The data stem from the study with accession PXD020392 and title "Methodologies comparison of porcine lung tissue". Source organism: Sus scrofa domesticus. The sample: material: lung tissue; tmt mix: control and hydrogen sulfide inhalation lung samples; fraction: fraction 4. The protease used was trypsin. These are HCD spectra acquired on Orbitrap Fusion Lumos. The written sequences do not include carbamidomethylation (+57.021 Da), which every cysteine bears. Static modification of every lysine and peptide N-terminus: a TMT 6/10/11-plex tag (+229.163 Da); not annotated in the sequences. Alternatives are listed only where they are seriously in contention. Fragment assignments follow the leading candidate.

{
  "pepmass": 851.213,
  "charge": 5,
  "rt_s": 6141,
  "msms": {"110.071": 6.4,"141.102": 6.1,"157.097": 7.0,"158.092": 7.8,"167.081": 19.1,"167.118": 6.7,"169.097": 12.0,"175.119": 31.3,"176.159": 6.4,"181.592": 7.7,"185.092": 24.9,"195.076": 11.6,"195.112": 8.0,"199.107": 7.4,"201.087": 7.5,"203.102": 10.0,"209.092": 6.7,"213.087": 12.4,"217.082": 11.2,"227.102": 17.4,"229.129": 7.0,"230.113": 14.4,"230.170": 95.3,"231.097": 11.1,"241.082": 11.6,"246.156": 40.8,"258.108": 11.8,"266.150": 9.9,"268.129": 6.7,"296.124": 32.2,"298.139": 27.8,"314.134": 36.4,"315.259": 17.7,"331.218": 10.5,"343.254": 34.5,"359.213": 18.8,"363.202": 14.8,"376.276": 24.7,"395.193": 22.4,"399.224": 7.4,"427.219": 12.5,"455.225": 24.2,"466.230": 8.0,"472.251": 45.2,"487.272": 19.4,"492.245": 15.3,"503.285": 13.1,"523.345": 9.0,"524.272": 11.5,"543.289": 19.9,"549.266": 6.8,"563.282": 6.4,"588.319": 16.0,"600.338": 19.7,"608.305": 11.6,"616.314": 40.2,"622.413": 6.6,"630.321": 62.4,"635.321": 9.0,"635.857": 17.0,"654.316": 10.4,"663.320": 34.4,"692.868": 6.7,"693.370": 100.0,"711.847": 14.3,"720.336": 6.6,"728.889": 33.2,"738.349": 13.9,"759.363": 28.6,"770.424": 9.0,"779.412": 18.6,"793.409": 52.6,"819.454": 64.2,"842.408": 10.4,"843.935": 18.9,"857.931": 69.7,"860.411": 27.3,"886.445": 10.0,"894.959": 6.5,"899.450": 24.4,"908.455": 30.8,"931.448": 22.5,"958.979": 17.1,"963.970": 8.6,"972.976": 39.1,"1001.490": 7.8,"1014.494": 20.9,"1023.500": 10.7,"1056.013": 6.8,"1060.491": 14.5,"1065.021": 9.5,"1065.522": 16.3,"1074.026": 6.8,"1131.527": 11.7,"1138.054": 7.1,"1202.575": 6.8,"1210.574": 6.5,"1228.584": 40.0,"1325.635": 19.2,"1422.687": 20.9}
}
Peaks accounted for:
mz,ion
175.119,y1
246.156,y2
472.251,y4
543.289,y5
630.321,y6
759.363,y7
860.411,y8
931.448,y9
466.230,y9++
1060.491,y10
1131.527,y11
1228.584,y12
1325.635,y13
663.320,y13++
1422.687,y14
711.847,y14++
359.213,b1
487.272,b2
616.314,b3
842.408,b5
600.338,b6++
635.857,b7++
693.370,b8++
728.889,b9++
793.409,b10++
857.931,b11++
908.455,b12++
972.976,b13++
1023.500,b14++
1074.026,b15++
1138.054,b16++
1202.575,b17++
158.092,y1-NH3
229.129,y2-NH3
455.225,y4-NH3
1210.574,y12-H2O
654.316,y13-H2O++
899.450,b12-H2O++
963.970,b13-H2O++
1014.494,b14-H2O++
1065.021,b15-H2O++
331.218,a1
588.319,a3
141.102,int PA-CO
157.097,int PS-CO
167.081,int PS-H2O
167.118,int PP-CO
169.097,int PA
185.092,int PS
195.112,int PP
199.107,int EP-CO
201.087,int AE
203.102,int TT
209.092,int EP-H2O
213.087,int ET-H2O
217.082,int SE
227.102,int EP
230.113,int TQ
231.097,int ET
258.108,int QE
266.150,int PPA
296.124,int EPS-H2O
298.139,int PAE
314.134,int EPS
363.202,int PPPA
395.193,int PPAE
427.219,int PSEL
492.245,int PPPAE
524.272,int PSELP
563.282,int PPPAEA
770.424,int PEKAD
230.170,tag ion
1065.522,b15-H2O++ 13C
Best hit: EQEPEKADAEETETTQEPSELPPPAEATESAPEAR
P(correct): 99%
PTMs: only the fixed ones | Bond coverage: 29 of 34 | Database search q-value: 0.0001 | Precursor neutral mass: 4251.029 Da | Order not fixed by the main ion series: P4-E5, P18-L21, P32-E33